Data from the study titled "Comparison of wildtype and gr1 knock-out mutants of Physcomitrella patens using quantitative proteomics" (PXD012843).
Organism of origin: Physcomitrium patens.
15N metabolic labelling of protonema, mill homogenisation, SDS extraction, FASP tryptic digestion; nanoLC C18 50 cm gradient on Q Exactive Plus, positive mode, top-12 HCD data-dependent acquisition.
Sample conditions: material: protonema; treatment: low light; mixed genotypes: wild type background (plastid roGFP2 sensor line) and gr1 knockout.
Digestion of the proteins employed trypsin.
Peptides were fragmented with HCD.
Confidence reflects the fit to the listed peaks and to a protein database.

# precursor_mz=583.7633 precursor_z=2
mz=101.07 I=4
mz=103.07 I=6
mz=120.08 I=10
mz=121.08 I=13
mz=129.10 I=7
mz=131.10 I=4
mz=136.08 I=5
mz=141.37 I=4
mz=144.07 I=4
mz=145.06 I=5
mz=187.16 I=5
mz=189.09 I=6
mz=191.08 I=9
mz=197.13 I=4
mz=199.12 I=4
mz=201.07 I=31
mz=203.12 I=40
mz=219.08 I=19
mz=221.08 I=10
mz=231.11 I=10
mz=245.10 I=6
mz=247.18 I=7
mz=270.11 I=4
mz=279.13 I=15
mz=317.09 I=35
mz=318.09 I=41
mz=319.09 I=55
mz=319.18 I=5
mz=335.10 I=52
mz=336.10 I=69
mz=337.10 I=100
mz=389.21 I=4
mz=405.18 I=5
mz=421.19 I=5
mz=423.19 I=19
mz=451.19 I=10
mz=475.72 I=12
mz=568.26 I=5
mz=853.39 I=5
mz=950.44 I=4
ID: DTPGDIFNC(+57.02)K [fairly high]
Calculated monoisotopic mass: 1165.5074 Da | Precursor mass error: +4.0 ppm | Bond coverage: 4 of 9 | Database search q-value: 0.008 | From protein: Glucose-6-phosphate 1-dehydrogenase (LOC112276726, A0A2K1IG21) | Residues: 374-383 | Observed mass: 1165.512 Da | Order not shown by the fragments: D1-T2, G4-I6, N8-K10
Ion assignments:
ion	m/z
immonium F	120.08
y1-H2O+	129.10
a2+	189.09
y3+	421.19
y8++	475.72
y4+	568.26
y7+	853.39
y8+	950.44